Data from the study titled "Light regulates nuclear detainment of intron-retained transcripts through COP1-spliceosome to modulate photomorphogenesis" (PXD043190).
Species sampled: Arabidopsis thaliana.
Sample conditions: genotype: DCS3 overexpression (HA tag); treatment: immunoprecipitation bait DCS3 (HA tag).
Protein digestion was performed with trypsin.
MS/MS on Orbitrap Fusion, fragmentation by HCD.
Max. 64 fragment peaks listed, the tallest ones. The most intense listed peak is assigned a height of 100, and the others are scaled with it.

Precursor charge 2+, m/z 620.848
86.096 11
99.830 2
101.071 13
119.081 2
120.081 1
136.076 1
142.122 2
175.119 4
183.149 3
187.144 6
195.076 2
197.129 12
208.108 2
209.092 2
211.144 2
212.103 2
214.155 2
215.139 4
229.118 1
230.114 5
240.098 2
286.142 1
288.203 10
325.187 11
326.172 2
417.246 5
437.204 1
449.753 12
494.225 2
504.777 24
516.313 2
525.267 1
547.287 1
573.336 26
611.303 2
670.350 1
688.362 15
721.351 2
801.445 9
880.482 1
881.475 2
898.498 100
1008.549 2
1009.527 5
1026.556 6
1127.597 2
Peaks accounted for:
175.119	y1 +R
288.203	y2 +I
417.246	y3 +E
516.313	y4 +V
573.336	y5 +G
688.362	y6 +D
801.445	y7 +L
898.498	y8 +P
449.753	y8++
1026.556	y9 +Q
1127.597	y10 +T
215.139	b2 +IT
670.350	y6-H2O
880.482	y8-H2O
881.475	y8-NH3
1008.549	y9-H2O
1009.527	y9-NH3
504.777	y9-H2O++
197.129	b2-H2O
325.187	b3-H2O
326.172	b3-NH3
187.144	a2
183.149	int. PL-CO
211.144	int. PL
212.103	int. TQ-H2O
229.118	int. LD
230.114	int. TQ
286.142	int. LDG
611.303	int. PLDGVE
86.096	Imm-L/I
101.071	Imm-Q
Sequence: ITQPLDGVEIR
Conf.: secure
Alternatives: -
Elemental formula: C54H93N15O18 | Calculated monoisotopic mass: 1239.6823 Da | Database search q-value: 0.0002 | Precursor neutral mass: 1239.681 Da | Stretches of unproven order: none